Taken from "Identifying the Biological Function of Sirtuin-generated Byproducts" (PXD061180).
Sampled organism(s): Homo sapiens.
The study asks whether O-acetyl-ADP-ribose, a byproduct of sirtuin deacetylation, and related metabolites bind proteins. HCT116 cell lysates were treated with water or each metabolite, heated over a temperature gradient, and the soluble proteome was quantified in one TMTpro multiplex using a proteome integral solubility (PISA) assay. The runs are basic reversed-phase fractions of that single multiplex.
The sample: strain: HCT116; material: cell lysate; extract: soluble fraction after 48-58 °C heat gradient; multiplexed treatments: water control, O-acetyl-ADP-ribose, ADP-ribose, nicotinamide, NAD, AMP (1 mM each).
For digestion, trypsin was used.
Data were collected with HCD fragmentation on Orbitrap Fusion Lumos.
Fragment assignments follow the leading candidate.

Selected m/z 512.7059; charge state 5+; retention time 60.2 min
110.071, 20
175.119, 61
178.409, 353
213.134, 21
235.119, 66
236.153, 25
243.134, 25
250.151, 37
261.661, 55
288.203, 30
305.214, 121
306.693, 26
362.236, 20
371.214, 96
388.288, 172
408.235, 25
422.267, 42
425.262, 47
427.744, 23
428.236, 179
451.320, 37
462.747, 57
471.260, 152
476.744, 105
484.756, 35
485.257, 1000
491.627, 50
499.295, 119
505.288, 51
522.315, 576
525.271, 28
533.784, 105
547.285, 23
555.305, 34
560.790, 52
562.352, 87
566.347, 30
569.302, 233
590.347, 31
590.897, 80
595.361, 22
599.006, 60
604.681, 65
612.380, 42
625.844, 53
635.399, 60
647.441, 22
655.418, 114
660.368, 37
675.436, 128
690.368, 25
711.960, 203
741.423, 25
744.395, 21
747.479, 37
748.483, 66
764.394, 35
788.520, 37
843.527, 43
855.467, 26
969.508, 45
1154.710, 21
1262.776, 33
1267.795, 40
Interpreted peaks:
y1	175.119
y2	288.203
y3	425.262
y3^2+	213.134
y4	522.315
y4^2+	261.661
y5	635.399
y6	748.483
y7^2+	590.897
y8^2+	655.418
y9^2+	711.960
y10^2+	747.479
b1	362.236
b2	499.295
b2^2+	250.151
b3	612.380
b3^2+	306.693
b4	741.423
b4^2+	371.214
b5	855.467
b5^2+	428.236
b6	969.508
b6^2+	485.257
b7^2+	533.784
b8^2+	569.302
b9^2+	625.844
b10^2+	690.368
b11^3+	604.681
y3-17	408.235
y4-17	505.288
b6-17^2+	476.744
b7-17^2+	525.271
b8-17^2+	560.790
internal-PH	235.119
internal-LE	243.134
internal-EK(tmtpro)	562.352
internal-LEK(tmtpro)	675.436
internal-LEK(tmtpro)L	788.520
internal-PALEK(tmtpro)	843.527
imm H	110.071
tag ion	305.214
Peptide call: (tmtpro)-GHLENNPALEK(tmtpro)LLPHIR
Match confidence: 99%
Competing matches: -
Calculated monoisotopic mass: 2558.4942 Da
Precursor error: -0.4 ppm
Stretches of unproven order: none